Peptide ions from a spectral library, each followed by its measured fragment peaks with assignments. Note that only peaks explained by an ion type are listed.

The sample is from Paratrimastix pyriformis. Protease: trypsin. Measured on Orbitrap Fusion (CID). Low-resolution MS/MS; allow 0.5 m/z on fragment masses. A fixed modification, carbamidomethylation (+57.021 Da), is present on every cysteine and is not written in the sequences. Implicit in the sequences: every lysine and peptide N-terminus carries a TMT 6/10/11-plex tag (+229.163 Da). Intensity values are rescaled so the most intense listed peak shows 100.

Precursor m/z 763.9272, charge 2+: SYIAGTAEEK
289.2 <4.3> <a1>
317.3 <24.2> <b1>
376.2 <29.2> <y1>
452.2 <18.6> <a2>
462.3 <4.4> <b2-H2O>
480.3 <63.4> <b2>
505.2 <44.4> <y2>
565.4 <21.5> <a3>
593.3 <71.5> <b3>
616.5 <5.3> <y3-H2O>
634.3 <28.2> <y3>
636.2 <6.8> <a4>
664.3 <69.8> <b4>
705.3 <37.3> <y4>
721.4 <20.4> <b5>
722.6 <5.4> <b5 iso1>
754.9 <80.7> <parent-H2O++>
794.5 <5.1> <a6>
806.4 <16.9> <y5>
822.5 <23.5> <b6>
845.5 <5.2> <y6-H2O>
863.5 <97.1> <y6>
875.5 <8.2> <b7-H2O>
893.4 <15.7> <b7>
916.5 <5.0> <y7-H2O>
934.6 <100.0> <y7>
1022.6 <37.8> <b8>
1047.6 <36.5> <y8>
1151.6 <28.1> <b9>
1210.8 <23.4> <y9>
Estimated confidence: 99%

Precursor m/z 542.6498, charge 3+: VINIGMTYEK
334.9 <17.7> <y3++>
363.8 <6.8> <b5++>
376.3 <41.9> <y1>
377.2 <10.4> <y1 iso1>
385.3 <17.8> <y4++>
429.4 <12.9> <b6++>
479.8 <54.7> <b7++>
505.2 <100.0> <y2>
506.2 <16.6> <y2 iso1>
536.7 <91.3> <parent-H2O+++>
552.3 <62.7> <b8-H2O++>
556.3 <9.9> <b3>
561.2 <21.4> <b8++>
625.8 <31.3> <b9++>
668.2 <29.6> <y3>
726.4 <18.4> <b5>
727.3 <2.7> <b5 iso1>
769.3 <8.3> <y4>
857.4 <15.9> <b6>
858.4 <4.5> <b6 iso1>
940.5 <11.9> <b7-H2O or y6-NH3>
Estimated confidence: 99%